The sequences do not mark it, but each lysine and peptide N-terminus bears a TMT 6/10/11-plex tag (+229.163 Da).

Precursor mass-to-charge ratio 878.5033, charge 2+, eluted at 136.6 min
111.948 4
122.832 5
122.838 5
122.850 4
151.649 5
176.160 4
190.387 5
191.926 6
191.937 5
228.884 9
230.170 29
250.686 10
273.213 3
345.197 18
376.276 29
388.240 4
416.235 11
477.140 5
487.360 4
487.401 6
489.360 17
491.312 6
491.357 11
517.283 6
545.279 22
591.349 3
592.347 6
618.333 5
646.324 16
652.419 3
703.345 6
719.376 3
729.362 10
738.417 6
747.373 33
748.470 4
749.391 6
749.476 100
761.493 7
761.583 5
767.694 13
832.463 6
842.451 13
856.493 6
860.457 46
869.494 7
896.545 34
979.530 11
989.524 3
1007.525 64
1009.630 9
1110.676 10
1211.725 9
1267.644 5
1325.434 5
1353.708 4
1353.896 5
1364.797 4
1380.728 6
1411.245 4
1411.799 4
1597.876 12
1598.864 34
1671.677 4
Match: DAETTLFPYLK (0.99)
Calculated monoisotopic mass: 1754.9860 Da | Error: +3.4 ppm | Share of listed intensity explained: 70% | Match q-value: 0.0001 | Order not fixed by the main ion series: none
Fragment ions: 230.170 cleaved tag, 345.197 b1, 376.276 y1, 388.240 a2, 416.235 b2, 489.360 y2, 517.283 a3, 545.279 b3, 618.333 a4, 646.324 b4, 652.419 y3, 719.376 a5, 729.362 b5-H2O, 747.373 b5, 749.476 y4, 832.463 a6, 842.451 b6-H2O, 860.457 b6, 869.494 p-H2O^2+, 896.545 y5, 979.530 a7, 989.524 b7-H2O, 1007.525 b7, 1009.630 y6, 1110.676 y7, 1211.725 y8, 1267.644 b9, 1380.728 b10, 1411.799 y10

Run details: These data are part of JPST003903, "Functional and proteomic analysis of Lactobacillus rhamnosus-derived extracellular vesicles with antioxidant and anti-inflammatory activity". The sample under study is from Lacticaseibacillus rhamnosus. Sample details: strain: BS-Pro-8 (KCTC 15876BP); material: bacterial vesicles (extracellular vesicles and cell-derived vesicles, pooled); method: TMT 6-plex, nano-LC C18, Orbitrap Exploris 480; tmt channels: extracellular vesicles and cell-derived vesicles. Proteins were subjected to digestion with trypsin. Which fragmentation method? HCD.